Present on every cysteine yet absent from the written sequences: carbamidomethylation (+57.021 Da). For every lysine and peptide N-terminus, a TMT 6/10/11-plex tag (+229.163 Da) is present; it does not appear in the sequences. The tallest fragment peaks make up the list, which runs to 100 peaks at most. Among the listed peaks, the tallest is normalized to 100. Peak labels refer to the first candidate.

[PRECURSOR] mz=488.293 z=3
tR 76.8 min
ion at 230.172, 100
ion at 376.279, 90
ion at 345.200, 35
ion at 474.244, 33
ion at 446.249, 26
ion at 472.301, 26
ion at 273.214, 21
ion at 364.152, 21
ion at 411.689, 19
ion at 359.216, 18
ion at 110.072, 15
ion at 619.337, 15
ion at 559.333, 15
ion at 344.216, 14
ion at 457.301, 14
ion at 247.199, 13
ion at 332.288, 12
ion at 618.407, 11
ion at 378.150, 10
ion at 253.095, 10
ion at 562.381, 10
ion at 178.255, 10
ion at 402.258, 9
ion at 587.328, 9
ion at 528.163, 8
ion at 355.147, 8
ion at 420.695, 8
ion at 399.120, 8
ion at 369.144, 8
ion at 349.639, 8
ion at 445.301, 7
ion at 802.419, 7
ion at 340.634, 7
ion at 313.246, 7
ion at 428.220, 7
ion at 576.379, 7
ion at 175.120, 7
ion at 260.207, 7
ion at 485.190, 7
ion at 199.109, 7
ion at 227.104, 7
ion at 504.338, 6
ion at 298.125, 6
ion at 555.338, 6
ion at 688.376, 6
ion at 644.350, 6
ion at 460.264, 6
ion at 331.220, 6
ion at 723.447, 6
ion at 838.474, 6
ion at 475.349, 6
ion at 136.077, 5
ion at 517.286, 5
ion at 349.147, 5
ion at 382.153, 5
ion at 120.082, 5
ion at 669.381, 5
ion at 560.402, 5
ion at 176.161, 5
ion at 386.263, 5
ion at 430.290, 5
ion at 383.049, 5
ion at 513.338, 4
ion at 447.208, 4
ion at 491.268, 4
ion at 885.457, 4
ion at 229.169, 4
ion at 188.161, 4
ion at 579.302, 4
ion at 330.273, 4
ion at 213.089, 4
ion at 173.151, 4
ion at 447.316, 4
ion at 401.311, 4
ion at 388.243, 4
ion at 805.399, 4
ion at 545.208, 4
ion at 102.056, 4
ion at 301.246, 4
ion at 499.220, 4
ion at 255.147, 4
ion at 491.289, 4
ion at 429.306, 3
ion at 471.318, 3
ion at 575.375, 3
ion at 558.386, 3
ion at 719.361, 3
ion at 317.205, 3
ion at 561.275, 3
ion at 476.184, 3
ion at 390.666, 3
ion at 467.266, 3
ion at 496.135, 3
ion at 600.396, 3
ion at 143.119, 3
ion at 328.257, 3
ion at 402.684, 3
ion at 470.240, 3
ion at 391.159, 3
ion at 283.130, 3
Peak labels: [(102.056, "imm E"), (230.172, "tag ion"), (331.220, "b1+"), (376.279, "y1+"), (446.249, "b2+"), (475.349, "y2+"), (559.333, "b3+"), (562.381, "y3+"), (688.376, "b4+"), (802.419, "b5+")]
Best match: TDLENVSVK [very high, 99%]
Theoretical neutral mass: 1461.8445 Da | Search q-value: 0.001 | Protein match: 2-C-methyl-D-erythritol 2,4-cyclodiphosphate synthase (ispF, B8G1T9) | Residues: 123-131 | Protein's organism: Desulfitobacterium hafniense | Neutral mass: 1461.857 Da | Order not shown by the fragments: none

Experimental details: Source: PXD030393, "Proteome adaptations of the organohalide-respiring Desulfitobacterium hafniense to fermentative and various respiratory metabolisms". The sample was sourced from Desulfitobacterium hafniense DCB-2. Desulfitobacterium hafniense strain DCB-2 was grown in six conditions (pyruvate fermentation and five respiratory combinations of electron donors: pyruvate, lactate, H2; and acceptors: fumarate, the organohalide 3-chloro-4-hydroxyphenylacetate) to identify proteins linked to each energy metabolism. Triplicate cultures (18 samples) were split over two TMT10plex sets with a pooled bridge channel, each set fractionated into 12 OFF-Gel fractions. The sample: strain: DCB-2; material: cells; extract: OFF-Gel peptide fraction; fraction: 01. The proteins underwent trypsin digestion. Tandem mass spectra were obtained on Orbitrap Fusion Lumos by means of HCD fragmentation.